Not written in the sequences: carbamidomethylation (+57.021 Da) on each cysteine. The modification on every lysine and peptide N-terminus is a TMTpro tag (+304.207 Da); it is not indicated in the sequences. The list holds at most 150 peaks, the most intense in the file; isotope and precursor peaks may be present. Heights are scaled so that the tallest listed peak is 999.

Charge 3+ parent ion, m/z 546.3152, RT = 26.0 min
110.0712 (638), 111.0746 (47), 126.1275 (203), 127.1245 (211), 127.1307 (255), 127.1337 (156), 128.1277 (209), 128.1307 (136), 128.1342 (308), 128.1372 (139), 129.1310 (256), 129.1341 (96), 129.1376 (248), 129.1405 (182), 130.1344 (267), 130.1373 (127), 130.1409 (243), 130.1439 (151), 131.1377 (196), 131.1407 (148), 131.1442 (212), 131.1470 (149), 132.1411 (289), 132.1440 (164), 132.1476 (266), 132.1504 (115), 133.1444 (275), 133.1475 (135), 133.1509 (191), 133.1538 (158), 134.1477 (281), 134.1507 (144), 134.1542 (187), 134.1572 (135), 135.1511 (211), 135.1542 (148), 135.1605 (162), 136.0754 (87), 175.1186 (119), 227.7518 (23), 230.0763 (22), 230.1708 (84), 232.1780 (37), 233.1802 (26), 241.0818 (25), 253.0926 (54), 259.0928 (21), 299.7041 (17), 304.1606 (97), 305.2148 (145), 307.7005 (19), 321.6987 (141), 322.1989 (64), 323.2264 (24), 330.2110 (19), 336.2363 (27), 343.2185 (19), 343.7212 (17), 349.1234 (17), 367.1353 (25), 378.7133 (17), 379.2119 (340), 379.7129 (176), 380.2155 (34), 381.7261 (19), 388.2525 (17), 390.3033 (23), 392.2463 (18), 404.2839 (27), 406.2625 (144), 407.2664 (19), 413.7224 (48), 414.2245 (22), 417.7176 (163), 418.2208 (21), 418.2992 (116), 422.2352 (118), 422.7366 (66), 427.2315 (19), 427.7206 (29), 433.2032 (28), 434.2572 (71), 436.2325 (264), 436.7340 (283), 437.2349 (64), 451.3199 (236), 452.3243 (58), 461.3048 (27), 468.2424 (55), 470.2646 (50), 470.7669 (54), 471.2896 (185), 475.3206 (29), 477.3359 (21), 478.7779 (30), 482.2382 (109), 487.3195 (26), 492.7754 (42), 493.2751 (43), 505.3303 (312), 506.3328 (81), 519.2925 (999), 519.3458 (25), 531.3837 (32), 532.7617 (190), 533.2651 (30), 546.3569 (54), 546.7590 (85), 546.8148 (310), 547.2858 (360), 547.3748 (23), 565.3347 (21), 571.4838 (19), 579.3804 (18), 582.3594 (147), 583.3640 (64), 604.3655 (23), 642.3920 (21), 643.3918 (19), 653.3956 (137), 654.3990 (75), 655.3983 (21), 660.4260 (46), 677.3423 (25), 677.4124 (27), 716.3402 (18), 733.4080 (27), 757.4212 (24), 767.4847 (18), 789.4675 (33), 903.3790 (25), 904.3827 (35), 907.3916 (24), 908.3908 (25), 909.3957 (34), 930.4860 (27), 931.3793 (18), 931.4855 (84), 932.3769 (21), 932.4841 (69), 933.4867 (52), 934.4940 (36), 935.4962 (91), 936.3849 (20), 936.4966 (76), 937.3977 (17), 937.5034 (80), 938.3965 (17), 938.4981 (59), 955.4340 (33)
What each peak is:
- y1, 451.3199
- y2, 582.3594
- y3, 653.3956
- b1, 406.2625
- b2, 505.3303
- b3, 642.3920
- b3²⁺, 321.6987
- b4, 757.4212
- b4²⁺, 379.2119
- b5²⁺, 436.2325
- b6²⁺, 492.7754
- y2-NH3, 565.3347
- b2-H2O, 487.3195
- b5-H2O²⁺, 427.2315
- b5-NH3²⁺, 427.7206
- b7-H2O²⁺, 519.2925
- a2, 477.3359
- internal DN, 230.0763
- internal HD, 253.0926
- internal HDN, 367.1353
- imm. H, 110.0712
- whole tag, 305.2148
- reporter, 126.1275
- reporter, 127.1245
- reporter, 127.1307
- reporter, 127.1337
- reporter, 128.1277
- reporter, 128.1307
- reporter, 128.1342
- reporter, 128.1372
- reporter, 129.1310
- reporter, 129.1341
- reporter, 129.1376
- reporter, 129.1405
- reporter, 130.1344
- reporter, 130.1373
- reporter, 130.1409
- reporter, 130.1439
- reporter, 131.1377
- reporter, 131.1407
- reporter, 131.1442
- reporter, 131.1470
- reporter, 132.1411
- reporter, 132.1440
- reporter, 132.1476
- reporter, 132.1504
- reporter, 133.1444
- reporter, 133.1475
- reporter, 133.1509
- reporter, 133.1538
- reporter, 134.1477
- reporter, 134.1507
- reporter, 134.1542
- reporter, 134.1572
- reporter, 135.1511
- reporter, 135.1542
- reporter, 135.1605
- imm. H+i, 111.0746
- b3²⁺+i, 322.1989
- b4²⁺+i, 379.7129
- b4²⁺+2i, 380.2155
- b1+i, 407.2664
- b5²⁺+i, 436.7340
- b5²⁺+2i, 437.2349
- y1+i, 452.3243
- b6²⁺+i, 493.2751
- b2+i, 506.3328
- y2+i, 583.3640
- y3+i, 654.3990
- y3+2i, 655.3983
Best match: TVHDNLAMK 0.99
Modifications: only the fixed ones
Calculated monoisotopic mass: 1635.9264 Da
Error: -1.6 ppm
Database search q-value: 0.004
Observed mass: 1635.924 Da
Order taken from the database: none

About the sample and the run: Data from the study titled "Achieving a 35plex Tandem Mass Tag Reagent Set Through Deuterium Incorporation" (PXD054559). Organism: Homo sapiens. The sample: material: cells. The digestion used trypsin. MS/MS fragmentation: HCD.